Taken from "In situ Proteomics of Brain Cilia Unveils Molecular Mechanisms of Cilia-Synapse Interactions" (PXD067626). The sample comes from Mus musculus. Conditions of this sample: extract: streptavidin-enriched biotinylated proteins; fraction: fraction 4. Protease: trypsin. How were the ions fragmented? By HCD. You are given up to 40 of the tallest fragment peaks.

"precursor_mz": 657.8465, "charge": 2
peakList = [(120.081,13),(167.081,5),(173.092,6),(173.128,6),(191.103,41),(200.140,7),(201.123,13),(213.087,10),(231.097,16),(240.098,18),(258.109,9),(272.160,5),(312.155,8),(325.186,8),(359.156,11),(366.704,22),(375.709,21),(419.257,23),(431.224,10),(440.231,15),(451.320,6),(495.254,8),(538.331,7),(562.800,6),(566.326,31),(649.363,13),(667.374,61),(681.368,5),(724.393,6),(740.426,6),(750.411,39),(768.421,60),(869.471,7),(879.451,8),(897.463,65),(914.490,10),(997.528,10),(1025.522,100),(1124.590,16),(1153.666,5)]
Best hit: [TMTpro]-NFTTEQVTA
Conf.: 0.99
Runners-up: none in contention
Monoisotopic mass: 1313.6788 Da | Mass error: -0.3 ppm | Intensity explained: 81% | Cleavages seen: 7 of 8
Ions assigned: 1025.522: b6+, 897.463: b5+, 667.374: b3+, 768.421: b4+, 191.103: y2+, 750.411: b4-H2O+, 566.326: b2+, 419.257: b1+, 240.098: internal EQ-H2O, 231.097: internal TE, 1124.590: b7+, 120.081: imm F, 649.363: b3-H2O+, 201.123: internal VT, 359.156: internal TEQ, 213.087: internal TE-H2O, 997.528: a6+, 258.109: internal EQ, 879.451: b5-H2O+, 538.331: a2+, 869.471: a5+, 173.092: y2-H2O+, 173.128: internal VT-CO, 740.426: a4+, 272.160: y3-H2O+